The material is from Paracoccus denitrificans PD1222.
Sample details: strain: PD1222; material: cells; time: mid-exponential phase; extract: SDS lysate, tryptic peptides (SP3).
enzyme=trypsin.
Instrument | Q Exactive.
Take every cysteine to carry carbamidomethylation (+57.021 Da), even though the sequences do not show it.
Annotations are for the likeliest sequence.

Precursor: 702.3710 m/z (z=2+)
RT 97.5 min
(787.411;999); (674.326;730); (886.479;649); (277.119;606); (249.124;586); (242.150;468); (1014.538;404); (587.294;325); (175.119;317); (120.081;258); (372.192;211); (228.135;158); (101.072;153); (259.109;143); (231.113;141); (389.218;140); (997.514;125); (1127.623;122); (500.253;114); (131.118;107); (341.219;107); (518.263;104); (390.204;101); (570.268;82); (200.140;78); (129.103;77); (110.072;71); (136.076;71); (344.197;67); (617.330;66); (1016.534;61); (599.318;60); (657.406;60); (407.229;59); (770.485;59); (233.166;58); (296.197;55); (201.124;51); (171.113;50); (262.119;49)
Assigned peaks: imm. Q (101.07), imm. F (120.08), y1 (175.12), int. QV-CO (200.14), int. IS (201.12), int. QV (228.14), int. LQ (242.15), a2 (249.12), b2-H2O (259.11), b2 (277.12), int. LQV (341.22), b3-H2O (372.19), int. FLQ (389.22), b3 (390.20), b4-H2O (500.25), b4 (518.26), y4-NH3 (570.27), y4 (587.29), b5-H2O (599.32), b5 (617.33), y5 (674.33), y6 (787.41), y7 (886.48), y8-NH3 (997.51), y8 (1014.54), y9 (1127.62)
Interpretation: EFLQVISPWER (confident)
Mods: none | Formula: C66H98N16O18 | Error: +2.1 ppm | Intensity explained: 88% | Cleavages seen: 7 of 10 | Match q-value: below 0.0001 | Protein: L-glutamine synthetase (Pden_1397, A1B1V4) | Species: Paracoccus denitrificans | Neutral mass: 1402.727 Da | Residues whose order the peaks leave open: E1-F2, P8-E10